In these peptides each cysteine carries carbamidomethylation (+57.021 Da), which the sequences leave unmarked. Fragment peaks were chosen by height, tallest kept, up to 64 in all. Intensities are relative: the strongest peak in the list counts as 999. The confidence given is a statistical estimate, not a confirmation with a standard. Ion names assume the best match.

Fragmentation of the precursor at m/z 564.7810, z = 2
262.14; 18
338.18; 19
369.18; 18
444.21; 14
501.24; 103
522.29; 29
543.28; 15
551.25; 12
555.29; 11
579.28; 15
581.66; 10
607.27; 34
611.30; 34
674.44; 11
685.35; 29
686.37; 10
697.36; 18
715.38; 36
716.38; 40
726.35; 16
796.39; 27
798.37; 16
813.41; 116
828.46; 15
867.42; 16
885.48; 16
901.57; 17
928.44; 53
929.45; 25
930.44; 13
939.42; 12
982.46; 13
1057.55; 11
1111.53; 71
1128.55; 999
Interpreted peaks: 262.14 [y2 +DK], 522.29 [y4 +FL], 685.35 [y5 +Y], 813.41 [y6 +Q], 928.44 [y7 +D], 444.21 [b3 +K(lac)DQ], 607.27 [b4 +Y], 867.42 [b6 +FL], 982.46 [b7 +D], 796.39 [y6-NH3], 579.28 [a4], 1128.55 [prec]
Leading candidate: K(lac)DQYFLDK (prob. 0.90)
Modifications: lactylation on K1
Molecular formula: C52H77N11O17
Calculated mass: 1127.5499 Da
Share of listed intensity explained: 71%
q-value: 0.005
Taxon: Mus musculus
Order taken from the database: F5-L6

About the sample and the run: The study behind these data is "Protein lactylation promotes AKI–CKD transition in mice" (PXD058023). Organism(s): Mus musculus. Experimental condition: material: kidney. Proteins were digested with trypsin. For these measurements the instrument was timsTOF Pro. These are deconvoluted peaks, so an ion of higher charge, the precursor included, can appear at its 1+ m/z.